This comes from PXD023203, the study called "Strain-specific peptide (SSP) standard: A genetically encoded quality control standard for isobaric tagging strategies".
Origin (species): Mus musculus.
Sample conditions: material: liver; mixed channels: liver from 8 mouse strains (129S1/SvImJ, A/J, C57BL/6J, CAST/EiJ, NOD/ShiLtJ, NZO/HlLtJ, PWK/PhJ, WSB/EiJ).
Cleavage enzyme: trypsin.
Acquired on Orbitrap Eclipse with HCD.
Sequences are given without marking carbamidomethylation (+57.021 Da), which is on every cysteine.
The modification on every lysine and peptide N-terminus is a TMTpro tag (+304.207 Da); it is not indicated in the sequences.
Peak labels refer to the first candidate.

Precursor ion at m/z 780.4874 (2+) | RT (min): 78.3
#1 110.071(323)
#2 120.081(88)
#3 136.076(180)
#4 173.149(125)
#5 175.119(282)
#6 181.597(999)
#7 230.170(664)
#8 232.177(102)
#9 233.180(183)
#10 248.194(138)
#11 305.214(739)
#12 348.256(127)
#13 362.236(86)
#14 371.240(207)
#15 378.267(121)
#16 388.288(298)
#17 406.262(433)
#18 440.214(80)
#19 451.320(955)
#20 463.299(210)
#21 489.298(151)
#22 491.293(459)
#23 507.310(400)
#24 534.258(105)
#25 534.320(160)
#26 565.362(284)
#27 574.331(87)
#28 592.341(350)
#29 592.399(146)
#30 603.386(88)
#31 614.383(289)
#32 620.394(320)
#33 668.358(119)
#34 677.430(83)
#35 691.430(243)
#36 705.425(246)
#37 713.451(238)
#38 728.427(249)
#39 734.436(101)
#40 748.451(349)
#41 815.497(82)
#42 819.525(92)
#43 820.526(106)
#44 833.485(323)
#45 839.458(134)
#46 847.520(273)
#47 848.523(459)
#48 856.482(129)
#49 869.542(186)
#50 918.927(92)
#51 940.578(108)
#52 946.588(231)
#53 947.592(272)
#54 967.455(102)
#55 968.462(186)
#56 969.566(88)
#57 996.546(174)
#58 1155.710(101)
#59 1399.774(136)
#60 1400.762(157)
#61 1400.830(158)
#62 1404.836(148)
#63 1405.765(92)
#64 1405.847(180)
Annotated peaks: 451.320 -> y1, 614.383 -> y2, 713.451 -> y3, 869.542 -> y5, 940.578 -> y6, 406.262 -> b1, 507.310 -> b2, 620.394 -> b3, 691.430 -> b4, 748.451 -> b5, 847.520 -> b6, 946.588 -> b7, 489.298 -> b2-H2O, 378.267 -> a1, 592.399 -> a3, 819.525 -> a6, 136.076 -> imm. Y, 305.214 -> cleaved tag, 947.592 -> b7 iso1
Putative peptide: TTIAGVVYK (99%)
Mods: only the fixed ones; Molecular formula: C60[13C]14H124N12[15N]4O19; Theoretical neutral mass: 1558.9580 Da; Precursor mass error: +1.5 ppm; Intensity explained: 39%; Cleavages seen: 8 of 8; Observed mass: 1558.960 Da; Cleavage: one end was not made by the enzyme; Order not fixed by the main ion series: none